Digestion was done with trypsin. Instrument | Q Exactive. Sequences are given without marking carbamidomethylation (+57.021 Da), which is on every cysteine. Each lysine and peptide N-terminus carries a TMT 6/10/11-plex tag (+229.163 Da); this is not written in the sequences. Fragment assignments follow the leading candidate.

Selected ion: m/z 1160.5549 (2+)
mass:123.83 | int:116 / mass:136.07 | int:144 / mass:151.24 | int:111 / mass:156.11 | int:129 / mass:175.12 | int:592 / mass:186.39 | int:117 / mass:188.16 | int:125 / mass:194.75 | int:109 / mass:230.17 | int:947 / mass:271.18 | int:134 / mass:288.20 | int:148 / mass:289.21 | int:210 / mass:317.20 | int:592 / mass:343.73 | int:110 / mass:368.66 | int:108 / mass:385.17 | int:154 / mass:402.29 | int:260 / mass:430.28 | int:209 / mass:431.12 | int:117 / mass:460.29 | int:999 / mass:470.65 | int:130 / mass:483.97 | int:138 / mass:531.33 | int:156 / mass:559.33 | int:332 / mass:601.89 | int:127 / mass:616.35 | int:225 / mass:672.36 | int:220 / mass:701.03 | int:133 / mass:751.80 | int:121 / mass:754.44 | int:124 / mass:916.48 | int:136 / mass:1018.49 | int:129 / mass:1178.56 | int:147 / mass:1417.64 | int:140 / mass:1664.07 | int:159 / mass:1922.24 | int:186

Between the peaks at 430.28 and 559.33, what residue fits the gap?
They sit 129.05 apart, and that matches glutamate (E) (residue mass 129.04).

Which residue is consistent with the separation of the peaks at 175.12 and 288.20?
The difference is 113.08, which corresponds to leucine or isoleucine (L/I), residue mass 113.08.

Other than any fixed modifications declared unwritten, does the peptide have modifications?
No, none.

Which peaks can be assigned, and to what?
175.12: y1 +R, 288.20: y2 +I, 460.29: y4 +TA, 672.36: y6 +PD, 1417.64: y13, 317.20: b1 +S, 430.28: b2 +I, 559.33: b3 +E, 616.35: b4 +G, 1018.49: b8, 271.18: y2-NH3, 289.21: a1, 402.29: a2, 531.33: a3, 385.17: PDTA internal, 230.17: cleaved tag

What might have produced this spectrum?
  SIEGTADDEEEGVSPDTAIR (0.99)